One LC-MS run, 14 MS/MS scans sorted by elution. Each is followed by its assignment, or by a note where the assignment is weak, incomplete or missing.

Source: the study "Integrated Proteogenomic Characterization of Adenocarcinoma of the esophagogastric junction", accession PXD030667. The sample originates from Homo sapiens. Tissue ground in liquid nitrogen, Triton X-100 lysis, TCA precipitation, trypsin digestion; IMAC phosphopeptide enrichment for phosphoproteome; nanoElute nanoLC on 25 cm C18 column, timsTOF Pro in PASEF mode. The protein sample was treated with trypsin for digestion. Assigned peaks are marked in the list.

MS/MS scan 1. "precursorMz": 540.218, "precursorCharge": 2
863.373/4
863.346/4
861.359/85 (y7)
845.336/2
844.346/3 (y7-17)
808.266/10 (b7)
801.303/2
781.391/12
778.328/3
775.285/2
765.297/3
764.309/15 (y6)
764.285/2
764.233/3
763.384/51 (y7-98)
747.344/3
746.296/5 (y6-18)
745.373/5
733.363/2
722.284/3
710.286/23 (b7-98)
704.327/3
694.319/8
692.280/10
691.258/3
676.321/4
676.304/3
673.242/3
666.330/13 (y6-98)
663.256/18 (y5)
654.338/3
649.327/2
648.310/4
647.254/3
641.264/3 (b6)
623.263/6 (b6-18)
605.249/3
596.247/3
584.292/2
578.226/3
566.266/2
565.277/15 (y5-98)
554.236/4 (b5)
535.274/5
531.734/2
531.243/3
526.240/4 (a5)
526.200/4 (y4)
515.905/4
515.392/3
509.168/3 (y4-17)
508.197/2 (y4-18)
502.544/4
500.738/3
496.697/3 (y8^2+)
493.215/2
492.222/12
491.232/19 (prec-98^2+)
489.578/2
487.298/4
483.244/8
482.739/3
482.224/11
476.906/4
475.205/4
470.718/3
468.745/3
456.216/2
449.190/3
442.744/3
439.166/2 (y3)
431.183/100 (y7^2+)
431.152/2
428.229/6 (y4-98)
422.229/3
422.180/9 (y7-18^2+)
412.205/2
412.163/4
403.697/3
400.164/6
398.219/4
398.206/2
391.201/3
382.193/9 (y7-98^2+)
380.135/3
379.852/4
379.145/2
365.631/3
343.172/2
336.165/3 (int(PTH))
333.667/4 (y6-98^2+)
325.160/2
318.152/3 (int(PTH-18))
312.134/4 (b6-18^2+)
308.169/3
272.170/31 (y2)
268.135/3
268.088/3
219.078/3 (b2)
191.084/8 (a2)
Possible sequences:
- SMPTHSS[+79.9663]PR	0.99
Modifications: phosphorylation on S7 | Calculated mass: 1078.4267 Da | Termini: one end was not made by the enzyme

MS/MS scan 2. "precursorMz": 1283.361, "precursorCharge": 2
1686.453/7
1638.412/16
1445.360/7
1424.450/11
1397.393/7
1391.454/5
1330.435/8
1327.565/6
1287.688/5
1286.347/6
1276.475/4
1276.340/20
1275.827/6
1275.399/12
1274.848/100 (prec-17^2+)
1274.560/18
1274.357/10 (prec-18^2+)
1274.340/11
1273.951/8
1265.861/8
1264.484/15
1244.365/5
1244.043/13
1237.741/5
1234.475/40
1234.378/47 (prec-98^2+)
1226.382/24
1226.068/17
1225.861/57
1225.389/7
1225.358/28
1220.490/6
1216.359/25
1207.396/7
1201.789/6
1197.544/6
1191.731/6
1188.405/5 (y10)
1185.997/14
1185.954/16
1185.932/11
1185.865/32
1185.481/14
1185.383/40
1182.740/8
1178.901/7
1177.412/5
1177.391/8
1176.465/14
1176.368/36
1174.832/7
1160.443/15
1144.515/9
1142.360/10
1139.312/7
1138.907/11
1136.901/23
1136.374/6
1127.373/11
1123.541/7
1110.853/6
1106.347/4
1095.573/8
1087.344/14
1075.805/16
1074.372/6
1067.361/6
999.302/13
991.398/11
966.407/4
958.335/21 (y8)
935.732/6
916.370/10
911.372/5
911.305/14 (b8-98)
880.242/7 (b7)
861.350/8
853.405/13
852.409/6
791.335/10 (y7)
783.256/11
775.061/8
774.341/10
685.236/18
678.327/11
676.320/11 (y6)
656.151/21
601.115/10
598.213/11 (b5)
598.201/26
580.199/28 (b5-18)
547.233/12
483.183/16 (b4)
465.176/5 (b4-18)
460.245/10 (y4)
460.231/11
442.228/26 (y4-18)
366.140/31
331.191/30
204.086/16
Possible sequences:
- ESEHDS[+79.9663]DES[+79.9663]SDDDS[+79.9663]DSEEPSK	0.30
- ESEHDS[+79.9663]DESS[+79.9663]DDDS[+79.9663]DSEEPSK	0.30
- ESEHDSDES[+79.9663]S[+79.9663]DDDS[+79.9663]DSEEPSK	0.20
- another sequence or form	0.20
Localization is not certain.

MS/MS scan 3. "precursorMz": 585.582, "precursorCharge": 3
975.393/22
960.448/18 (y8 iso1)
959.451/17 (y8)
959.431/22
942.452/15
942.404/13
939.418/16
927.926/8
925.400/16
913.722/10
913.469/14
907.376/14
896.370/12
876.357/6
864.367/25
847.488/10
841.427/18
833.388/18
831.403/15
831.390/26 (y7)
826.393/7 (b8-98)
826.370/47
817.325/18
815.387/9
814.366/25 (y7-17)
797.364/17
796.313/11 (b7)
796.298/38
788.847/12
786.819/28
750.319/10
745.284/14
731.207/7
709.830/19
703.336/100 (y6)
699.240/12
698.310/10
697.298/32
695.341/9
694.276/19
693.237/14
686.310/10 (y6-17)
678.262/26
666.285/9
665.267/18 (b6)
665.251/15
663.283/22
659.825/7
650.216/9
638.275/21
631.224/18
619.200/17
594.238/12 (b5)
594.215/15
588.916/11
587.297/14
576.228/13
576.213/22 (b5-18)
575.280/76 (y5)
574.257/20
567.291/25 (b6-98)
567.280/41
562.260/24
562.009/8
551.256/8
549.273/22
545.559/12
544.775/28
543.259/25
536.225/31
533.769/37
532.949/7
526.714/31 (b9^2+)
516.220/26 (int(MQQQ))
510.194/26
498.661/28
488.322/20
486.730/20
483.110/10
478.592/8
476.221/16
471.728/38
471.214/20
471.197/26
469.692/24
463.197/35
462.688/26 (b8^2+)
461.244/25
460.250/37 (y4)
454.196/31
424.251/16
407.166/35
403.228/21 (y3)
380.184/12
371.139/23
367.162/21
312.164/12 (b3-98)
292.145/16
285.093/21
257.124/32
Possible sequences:
- NKS[+79.9663]PSAMQQQDGLDR	0.98
Modifications: phosphorylation on S3 | Calculated mass: 1753.7455 Da | Termini: one end was not made by the enzyme

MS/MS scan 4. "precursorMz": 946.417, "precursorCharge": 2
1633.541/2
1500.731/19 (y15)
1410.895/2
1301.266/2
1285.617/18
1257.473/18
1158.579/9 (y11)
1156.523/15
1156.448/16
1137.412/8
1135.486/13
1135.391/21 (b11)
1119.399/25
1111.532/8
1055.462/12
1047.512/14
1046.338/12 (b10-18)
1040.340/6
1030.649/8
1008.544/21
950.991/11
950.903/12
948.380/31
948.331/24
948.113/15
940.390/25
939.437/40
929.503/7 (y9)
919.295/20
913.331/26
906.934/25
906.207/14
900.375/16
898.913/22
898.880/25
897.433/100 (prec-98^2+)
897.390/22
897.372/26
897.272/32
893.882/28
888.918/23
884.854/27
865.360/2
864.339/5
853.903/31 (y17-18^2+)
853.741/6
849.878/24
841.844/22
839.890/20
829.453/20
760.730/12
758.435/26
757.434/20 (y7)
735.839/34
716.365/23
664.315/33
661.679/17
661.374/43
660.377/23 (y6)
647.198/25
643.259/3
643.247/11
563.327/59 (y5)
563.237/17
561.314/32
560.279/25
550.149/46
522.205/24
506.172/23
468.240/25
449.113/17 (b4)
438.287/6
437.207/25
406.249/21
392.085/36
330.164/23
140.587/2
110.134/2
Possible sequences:
- S[+79.9663]HSGTSPDNTAPPPPPPR	0.70
- another sequence or form	0.30

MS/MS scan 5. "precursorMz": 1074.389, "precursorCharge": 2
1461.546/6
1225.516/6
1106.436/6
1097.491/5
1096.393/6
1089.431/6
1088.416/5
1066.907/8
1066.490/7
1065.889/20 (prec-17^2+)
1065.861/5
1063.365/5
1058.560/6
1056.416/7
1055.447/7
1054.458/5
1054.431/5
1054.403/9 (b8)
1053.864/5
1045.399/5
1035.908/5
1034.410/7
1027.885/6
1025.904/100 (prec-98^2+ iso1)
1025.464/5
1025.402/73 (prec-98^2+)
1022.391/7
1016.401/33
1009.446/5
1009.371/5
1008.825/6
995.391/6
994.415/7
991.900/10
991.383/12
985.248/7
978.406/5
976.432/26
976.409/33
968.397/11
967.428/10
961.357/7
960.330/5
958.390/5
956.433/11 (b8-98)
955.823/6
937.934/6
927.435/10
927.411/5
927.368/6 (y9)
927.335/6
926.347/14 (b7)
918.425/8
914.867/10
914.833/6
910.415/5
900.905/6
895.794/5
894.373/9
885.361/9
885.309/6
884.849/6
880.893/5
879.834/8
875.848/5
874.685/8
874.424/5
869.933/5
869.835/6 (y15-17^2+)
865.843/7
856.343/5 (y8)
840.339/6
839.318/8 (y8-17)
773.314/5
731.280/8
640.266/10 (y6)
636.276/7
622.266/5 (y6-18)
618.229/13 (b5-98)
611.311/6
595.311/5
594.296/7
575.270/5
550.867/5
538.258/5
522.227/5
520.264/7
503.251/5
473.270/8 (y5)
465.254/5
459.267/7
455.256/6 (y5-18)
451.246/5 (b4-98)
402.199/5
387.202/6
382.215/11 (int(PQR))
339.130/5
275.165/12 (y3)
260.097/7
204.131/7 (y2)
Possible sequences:
- S[+79.9663]PQRS[+79.9663]PLQS[+79.9663]AESS[+79.9663]PTAGK	0.55
- S[+79.9663]PQRS[+79.9663]PLQSAES[+79.9663]S[+79.9663]PTAGK	0.35
Localization is not certain.

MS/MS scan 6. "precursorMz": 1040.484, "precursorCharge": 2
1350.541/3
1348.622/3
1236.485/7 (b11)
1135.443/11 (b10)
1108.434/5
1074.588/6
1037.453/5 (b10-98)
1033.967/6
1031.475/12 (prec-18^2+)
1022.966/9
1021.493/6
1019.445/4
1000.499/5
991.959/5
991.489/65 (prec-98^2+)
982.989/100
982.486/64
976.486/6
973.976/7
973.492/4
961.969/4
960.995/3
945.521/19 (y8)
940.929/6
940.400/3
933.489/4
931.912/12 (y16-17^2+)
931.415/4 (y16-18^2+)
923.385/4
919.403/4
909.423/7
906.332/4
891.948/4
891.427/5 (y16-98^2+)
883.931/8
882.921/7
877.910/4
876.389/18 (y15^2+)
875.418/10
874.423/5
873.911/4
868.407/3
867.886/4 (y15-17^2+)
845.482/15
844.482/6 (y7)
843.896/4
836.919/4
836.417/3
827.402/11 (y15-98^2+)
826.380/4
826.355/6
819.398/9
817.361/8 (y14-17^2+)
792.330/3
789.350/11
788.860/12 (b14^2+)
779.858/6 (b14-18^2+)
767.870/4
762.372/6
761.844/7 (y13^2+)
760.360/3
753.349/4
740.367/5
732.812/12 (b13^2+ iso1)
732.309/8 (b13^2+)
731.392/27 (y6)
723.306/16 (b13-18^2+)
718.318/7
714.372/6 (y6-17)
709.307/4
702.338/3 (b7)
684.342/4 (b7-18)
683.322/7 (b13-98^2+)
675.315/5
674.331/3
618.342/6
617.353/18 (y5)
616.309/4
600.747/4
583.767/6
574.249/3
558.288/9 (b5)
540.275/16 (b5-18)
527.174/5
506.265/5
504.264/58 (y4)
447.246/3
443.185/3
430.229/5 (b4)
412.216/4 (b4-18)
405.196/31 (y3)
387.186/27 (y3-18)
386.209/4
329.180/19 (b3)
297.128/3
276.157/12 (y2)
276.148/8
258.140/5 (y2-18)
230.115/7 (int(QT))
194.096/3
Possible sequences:
- SLQTQGSS[+79.9663]HETLNIVEEK	0.85
- SLQTQGS[+79.9663]SHETLNIVEEK	0.15
Localization is not certain.
Modifications: phosphorylation on S8 | Calculated mass: 2078.9521 Da | Termini: one end was not made by the enzyme

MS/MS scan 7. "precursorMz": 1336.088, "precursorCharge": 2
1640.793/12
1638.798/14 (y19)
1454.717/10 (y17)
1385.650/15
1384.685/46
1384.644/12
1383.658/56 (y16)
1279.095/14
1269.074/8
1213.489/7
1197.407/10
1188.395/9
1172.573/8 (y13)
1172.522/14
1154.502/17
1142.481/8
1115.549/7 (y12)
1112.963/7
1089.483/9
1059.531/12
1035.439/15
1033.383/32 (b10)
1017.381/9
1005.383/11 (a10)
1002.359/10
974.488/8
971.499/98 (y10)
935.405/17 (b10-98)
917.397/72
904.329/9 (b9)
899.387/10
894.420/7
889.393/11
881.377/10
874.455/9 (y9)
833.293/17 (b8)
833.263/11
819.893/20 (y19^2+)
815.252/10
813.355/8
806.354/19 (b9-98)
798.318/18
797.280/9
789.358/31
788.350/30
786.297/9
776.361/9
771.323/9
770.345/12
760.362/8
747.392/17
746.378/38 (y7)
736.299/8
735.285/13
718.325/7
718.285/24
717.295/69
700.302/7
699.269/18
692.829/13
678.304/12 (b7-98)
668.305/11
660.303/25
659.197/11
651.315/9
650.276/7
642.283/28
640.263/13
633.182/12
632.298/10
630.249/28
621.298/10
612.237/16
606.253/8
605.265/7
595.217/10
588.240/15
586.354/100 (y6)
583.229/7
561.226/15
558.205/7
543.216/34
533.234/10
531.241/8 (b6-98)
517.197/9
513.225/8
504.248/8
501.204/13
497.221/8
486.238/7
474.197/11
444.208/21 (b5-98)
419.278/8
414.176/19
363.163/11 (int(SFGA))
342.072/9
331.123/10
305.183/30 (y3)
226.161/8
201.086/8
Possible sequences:
- S[+79.9663]ISSSSFGAEPSAPGGGGSPGAC[+57.0215]PALGTK	0.70
- SISSSS[+79.9663]FGAEPSAPGGGGSPGAC[+57.0215]PALGTK	0.10
- SISSS[+79.9663]SFGAEPSAPGGGGSPGAC[+57.0215]PALGTK	0.05
- SISS[+79.9663]SSFGAEPSAPGGGGSPGAC[+57.0215]PALGTK	0.05
Localization is not certain.

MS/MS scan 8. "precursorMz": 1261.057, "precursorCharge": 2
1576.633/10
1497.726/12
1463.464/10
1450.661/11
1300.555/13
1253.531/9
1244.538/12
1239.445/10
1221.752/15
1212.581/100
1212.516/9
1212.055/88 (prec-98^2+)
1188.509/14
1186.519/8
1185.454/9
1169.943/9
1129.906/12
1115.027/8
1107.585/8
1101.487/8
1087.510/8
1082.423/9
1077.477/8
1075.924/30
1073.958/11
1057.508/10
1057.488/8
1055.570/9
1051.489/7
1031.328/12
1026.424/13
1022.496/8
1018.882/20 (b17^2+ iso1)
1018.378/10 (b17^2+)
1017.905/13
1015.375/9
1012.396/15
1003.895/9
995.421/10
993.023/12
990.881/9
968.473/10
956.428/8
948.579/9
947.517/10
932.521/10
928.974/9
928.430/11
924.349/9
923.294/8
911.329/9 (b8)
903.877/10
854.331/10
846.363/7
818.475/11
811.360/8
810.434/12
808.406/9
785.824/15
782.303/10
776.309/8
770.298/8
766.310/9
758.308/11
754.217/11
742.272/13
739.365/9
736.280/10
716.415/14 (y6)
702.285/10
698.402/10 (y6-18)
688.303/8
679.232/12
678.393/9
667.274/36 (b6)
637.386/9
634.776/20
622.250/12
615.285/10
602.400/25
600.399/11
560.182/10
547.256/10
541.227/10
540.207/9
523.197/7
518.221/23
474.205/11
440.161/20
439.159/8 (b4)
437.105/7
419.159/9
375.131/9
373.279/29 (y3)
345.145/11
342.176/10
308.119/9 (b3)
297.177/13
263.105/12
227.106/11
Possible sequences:
- GSYMEVEDNRS[+79.9663]QVETDDLILK	0.25
- GSYMEVEDNRSQVET[+79.9663]DDLILK	0.10
- another sequence or form	0.65
Localization is not certain.

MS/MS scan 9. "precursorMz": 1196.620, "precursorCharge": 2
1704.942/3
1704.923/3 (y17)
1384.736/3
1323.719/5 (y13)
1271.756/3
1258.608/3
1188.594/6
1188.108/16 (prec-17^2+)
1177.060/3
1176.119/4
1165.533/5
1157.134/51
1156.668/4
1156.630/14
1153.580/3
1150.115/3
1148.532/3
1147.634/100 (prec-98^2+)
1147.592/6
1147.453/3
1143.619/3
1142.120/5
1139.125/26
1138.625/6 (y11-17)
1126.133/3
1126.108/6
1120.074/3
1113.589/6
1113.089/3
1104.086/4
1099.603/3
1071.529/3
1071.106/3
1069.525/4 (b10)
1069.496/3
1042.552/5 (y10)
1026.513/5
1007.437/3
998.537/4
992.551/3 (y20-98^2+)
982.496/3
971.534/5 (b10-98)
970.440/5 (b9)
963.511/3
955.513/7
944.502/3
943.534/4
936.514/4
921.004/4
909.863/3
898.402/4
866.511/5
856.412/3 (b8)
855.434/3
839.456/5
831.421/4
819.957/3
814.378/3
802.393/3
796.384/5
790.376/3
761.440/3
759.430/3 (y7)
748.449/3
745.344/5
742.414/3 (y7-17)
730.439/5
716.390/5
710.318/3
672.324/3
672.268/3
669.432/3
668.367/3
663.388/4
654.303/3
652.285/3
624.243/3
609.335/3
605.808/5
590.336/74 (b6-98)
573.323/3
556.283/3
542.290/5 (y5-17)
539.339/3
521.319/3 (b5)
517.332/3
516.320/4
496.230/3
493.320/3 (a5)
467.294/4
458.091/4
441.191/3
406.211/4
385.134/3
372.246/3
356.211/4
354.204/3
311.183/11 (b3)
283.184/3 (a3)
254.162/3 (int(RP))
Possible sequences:
- PGRPLS[+79.9663]PANVPALPGETVTSPVR	0.75
- another sequence or form	0.25

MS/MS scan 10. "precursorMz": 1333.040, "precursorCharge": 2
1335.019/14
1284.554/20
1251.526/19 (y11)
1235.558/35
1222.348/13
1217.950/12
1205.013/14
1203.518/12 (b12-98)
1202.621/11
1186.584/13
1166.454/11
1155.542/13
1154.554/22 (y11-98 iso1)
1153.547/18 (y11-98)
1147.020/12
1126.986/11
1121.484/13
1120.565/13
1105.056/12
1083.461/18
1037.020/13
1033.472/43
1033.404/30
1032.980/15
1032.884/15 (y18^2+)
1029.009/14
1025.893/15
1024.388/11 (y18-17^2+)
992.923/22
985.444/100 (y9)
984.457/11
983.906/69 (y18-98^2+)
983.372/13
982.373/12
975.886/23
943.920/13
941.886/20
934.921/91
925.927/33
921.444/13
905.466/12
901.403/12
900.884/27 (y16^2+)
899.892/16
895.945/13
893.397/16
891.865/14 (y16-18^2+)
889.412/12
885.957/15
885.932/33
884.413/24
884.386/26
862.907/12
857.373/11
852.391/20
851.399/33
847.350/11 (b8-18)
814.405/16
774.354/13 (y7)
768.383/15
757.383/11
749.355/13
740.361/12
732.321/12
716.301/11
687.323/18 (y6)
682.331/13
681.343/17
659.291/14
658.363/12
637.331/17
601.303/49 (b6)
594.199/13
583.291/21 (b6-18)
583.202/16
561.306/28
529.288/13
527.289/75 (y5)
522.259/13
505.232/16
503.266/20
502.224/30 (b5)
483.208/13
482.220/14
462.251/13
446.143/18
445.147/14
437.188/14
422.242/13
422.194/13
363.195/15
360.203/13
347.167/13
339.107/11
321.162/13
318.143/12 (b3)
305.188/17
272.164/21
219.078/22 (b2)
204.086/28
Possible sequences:
- SMVSPVPS[+79.9663]PT[+79.9663]GTIS[+79.9663]VPNSC[+57.0215]PASPR	0.30
- SMVSPVPS[+79.9663]PTGT[+79.9663]IS[+79.9663]VPNSC[+57.0215]PASPR	0.25
- SMVS[+79.9663]PVPS[+79.9663]PTGTIS[+79.9663]VPNSC[+57.0215]PASPR	0.20
- SMVSPVPSPT[+79.9663]GT[+79.9663]IS[+79.9663]VPNSC[+57.0215]PASPR	0.05
- another sequence or form	0.20
Localization is not certain.

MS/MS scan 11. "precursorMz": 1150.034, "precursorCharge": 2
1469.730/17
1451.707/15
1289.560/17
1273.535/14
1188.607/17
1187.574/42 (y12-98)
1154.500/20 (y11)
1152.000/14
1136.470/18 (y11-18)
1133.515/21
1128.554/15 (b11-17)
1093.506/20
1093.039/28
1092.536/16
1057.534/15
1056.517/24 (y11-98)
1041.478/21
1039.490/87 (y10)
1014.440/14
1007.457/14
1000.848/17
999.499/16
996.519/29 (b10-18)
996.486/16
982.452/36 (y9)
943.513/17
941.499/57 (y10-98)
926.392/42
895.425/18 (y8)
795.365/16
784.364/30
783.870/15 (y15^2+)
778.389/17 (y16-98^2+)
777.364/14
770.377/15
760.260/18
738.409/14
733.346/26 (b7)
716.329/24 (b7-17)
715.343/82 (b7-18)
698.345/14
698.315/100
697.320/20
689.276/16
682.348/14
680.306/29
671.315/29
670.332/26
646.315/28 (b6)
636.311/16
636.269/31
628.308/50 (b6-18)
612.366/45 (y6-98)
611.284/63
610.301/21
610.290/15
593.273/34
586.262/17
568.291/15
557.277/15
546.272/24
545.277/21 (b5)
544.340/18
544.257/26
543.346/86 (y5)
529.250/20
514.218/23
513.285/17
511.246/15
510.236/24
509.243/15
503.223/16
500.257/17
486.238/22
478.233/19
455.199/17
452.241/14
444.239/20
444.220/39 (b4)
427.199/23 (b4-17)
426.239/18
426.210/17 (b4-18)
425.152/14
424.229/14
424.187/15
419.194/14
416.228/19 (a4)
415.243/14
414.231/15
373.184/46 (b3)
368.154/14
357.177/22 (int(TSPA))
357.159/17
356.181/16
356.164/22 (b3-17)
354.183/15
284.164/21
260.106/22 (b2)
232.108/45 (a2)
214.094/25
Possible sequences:
- QMLATTSPALMN[+0.9840]GSGQS[+79.9663]PSVLK	0.90
Modifications: deamidation on N12 and phosphorylation on S17 | Calculated mass: 2298.0637 Da

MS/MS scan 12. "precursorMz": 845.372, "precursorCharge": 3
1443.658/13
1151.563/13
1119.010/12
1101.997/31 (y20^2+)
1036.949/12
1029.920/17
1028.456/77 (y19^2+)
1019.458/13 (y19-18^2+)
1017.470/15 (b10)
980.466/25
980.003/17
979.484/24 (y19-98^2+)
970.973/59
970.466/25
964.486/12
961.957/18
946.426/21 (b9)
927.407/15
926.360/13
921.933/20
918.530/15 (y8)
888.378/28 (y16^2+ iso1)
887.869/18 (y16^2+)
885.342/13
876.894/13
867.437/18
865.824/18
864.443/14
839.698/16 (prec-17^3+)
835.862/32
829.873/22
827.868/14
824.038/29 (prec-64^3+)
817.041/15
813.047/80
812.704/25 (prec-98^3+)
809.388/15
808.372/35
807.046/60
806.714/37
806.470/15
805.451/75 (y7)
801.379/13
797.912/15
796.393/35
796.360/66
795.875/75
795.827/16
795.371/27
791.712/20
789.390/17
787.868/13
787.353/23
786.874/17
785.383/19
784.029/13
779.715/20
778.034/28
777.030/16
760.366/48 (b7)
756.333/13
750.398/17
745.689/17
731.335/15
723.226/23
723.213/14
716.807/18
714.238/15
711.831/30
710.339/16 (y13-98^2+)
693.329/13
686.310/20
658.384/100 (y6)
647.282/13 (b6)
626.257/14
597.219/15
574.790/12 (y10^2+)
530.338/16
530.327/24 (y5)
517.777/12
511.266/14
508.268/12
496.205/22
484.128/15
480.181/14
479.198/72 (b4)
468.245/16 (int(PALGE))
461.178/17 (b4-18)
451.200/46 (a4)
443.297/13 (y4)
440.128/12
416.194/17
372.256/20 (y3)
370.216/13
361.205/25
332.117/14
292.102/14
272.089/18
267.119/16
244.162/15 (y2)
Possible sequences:
- SPM[+15.9949]FPALGEASS[+79.9663]DDDLFQSAKPK	0.60
- SPM[+15.9949]FPALGEAS[+79.9663]SDDDLFQSAKPK	0.40
Localization is not certain.

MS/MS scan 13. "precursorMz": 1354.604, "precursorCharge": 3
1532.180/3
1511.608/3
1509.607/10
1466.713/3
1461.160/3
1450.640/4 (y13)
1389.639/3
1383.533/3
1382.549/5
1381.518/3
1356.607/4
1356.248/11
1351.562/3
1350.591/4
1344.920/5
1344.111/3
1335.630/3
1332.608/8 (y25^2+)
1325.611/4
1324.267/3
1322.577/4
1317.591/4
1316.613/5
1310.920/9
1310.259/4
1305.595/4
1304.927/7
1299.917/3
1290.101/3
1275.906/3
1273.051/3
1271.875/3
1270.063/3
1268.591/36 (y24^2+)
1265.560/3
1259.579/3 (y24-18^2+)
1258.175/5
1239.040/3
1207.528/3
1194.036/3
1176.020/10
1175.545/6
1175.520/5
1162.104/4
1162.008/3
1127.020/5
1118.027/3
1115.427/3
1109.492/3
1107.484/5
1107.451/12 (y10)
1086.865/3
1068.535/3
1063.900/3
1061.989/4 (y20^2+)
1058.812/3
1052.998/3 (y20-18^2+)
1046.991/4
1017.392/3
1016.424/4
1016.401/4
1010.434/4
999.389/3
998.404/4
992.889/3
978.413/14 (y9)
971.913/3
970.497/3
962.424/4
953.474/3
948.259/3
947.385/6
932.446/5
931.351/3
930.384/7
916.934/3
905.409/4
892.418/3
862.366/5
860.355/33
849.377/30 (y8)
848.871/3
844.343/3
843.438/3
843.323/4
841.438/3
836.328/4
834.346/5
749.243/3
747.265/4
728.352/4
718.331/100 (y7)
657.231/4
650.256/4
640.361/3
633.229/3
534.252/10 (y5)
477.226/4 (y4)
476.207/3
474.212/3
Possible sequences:
- NQM[+15.9949]GDSNISS[+79.9663]PGLQPSTQLSNLGSTETLEEMPSGSQDK at M+1	0.50
- NQM[+15.9949]GDSNIS[+79.9663]SPGLQPSTQLSNLGSTETLEEMPSGSQDK at M+1	0.20
- NQM[+15.9949]GDS[+79.9663]NISSPGLQPSTQLSNLGSTETLEEMPSGSQDK at M+1	0.10
- another sequence or form	0.20
Localization is not certain.

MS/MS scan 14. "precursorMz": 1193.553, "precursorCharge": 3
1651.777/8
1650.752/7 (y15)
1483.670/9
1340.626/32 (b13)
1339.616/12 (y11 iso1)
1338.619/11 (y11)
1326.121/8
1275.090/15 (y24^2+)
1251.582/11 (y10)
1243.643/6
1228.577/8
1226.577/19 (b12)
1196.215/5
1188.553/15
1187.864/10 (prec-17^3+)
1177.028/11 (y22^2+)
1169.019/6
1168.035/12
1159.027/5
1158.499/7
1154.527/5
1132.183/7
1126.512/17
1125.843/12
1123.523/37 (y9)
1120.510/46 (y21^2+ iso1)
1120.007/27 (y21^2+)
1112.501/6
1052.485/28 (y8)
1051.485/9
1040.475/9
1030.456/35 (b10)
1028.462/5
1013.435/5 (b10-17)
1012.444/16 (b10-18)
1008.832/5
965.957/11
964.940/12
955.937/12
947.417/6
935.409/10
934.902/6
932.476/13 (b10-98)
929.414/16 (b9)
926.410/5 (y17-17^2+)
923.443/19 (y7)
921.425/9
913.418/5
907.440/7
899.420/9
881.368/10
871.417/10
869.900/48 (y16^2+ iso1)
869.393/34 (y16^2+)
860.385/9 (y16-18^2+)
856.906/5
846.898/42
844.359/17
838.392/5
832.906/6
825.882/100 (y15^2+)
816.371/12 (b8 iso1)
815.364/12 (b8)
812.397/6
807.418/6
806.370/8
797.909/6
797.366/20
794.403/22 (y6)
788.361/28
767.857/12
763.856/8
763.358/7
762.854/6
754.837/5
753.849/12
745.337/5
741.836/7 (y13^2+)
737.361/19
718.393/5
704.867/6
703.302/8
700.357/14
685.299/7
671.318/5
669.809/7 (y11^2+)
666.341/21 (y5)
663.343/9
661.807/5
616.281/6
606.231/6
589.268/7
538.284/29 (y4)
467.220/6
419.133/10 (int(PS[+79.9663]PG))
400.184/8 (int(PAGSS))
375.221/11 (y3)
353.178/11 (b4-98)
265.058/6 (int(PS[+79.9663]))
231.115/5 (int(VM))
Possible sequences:
- SVPS[+79.9663]PGPLNTPVNPSSVMSPAGSSQAEEQQYLDK	0.85
- S[+79.9663]VPSPGPLNTPVNPSSVMSPAGSSQAEEQQYLDK	0.15
Localization is not certain.
Modifications: phosphorylation on S4 | Calculated mass: 3577.6284 Da | Termini: one end was not made by the enzyme